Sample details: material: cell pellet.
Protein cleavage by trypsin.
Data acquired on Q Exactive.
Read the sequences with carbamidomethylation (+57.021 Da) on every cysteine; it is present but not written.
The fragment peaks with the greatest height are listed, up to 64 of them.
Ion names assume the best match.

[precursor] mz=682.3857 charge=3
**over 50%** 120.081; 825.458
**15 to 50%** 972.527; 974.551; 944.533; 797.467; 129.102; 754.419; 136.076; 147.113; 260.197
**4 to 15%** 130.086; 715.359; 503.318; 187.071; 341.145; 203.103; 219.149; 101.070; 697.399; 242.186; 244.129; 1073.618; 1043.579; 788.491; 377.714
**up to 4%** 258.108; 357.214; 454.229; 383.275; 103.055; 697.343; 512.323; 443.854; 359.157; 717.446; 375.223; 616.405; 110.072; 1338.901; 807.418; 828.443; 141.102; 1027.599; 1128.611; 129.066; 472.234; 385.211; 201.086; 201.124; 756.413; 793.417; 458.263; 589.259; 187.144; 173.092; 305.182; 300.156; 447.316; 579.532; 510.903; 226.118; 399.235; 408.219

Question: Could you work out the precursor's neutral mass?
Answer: Neutral mass = 3 × (m/z − 1.00728) = 2044.135 Da.

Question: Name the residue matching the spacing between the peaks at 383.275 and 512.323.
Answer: Gap of 129.048 observed, consistent with residue mass 129.043 for glutamate (E).

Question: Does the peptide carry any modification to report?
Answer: No reportable modification.

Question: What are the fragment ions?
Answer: {"immonium Q": 101.070, "immonium F": 120.081, "int GA": 129.066, "y1-H2O": 129.102, "y1-NH3": 130.086, "y1": 147.113, "int AT": 173.092, "int GE": 187.071, "int EA": 201.086, "y2-H2O": 242.186, "int KD": 244.129, "int EQ": 258.108, "y2": 260.197, "y3-H2O": 357.214, "int GEAT": 359.157, "y3": 375.223, "b7(2+)": 377.714, "b3": 383.275, "int TIKD": 458.263, "y4": 503.318, "b4": 512.323, "y5": 616.405, "b6": 697.399, "y6": 717.446, "b7": 754.419, "y7": 788.491, "a8": 797.467, "b8": 825.458, "a9": 944.533, "b9": 972.527, "y9": 974.551, "y10": 1073.618, "b11": 1128.611}

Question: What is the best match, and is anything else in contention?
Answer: RLIEQGGAFVGEATIKDIK, confident

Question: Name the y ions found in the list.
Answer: y1, y2, y3, y4, y5, y6, y7, y9 and y10.

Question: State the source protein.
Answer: Tyrosine--tRNA ligase (tyrS, A0A0B7H1I0, Treponema phagedenis), residues 359 to 377.